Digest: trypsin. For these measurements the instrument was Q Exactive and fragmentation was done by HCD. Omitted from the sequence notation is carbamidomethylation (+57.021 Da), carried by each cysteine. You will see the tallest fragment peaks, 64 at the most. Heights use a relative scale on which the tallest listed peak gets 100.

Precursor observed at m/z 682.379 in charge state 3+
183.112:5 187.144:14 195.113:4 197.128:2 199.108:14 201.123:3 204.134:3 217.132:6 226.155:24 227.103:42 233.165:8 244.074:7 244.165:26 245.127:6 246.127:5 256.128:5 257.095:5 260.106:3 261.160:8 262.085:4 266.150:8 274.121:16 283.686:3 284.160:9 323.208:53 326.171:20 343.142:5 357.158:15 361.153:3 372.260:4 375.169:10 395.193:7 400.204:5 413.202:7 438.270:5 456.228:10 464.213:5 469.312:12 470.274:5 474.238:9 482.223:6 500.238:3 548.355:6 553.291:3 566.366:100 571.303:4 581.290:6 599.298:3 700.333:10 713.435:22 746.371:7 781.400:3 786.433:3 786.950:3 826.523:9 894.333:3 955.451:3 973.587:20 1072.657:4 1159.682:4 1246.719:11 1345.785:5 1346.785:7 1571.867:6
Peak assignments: 183.112 -> internal-TV-H2O, 195.113 -> internal-PP, 197.128 -> internal-VP, 199.108 -> internal-PE-CO, 201.123 -> internal-TV, 217.132 -> internal-FP-CO, 226.155 -> y2-H2O, 227.103 -> internal-PE, 233.165 -> internal-FI-CO, 244.074 -> internal-CT-H2O, 244.165 -> y2, 245.127 -> internal-FP, 246.127 -> a2, 261.160 -> internal-FI, 262.085 -> internal-CT, 274.121 -> b2, 283.686 -> y5(2+), 323.208 -> internal-PPK, 326.171 -> internal-VPE, 343.142 -> internal-CTV-H2O, 357.158 -> b3-H2O, 361.153 -> internal-CTV, 372.260 -> y3, 375.169 -> b3, 413.202 -> internal-PEVS, 456.228 -> b4-H2O, 469.312 -> y4, 470.274 -> internal-FPPK, 474.238 -> b4, 500.238 -> internal-PEVSS, 566.366 -> y5, 599.298 -> internal-PEVSSV, 700.333 -> b6, 713.435 -> y6, 781.400 -> b7-H2O, 826.523 -> y7, 955.451 -> b9-H2O, 973.587 -> y8, 1072.657 -> y9, 1159.682 -> y10, 1246.719 -> y11, 1345.785 -> y12, 1346.785 -> y12 iso1, 1571.867 -> y14
What it could be:
1) ICTVPEVSSVFIFPPKPK (prob. 0.99)
Modified residues: only the fixed ones
Molecular formula: C97H153N21O25S
Intensity explained: 84%
Bonds covered: 14 of 17
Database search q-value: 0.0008
Specificity: one end was not made by the enzyme
Stretches of unproven order: I1-C2, P5-E6, P17-K18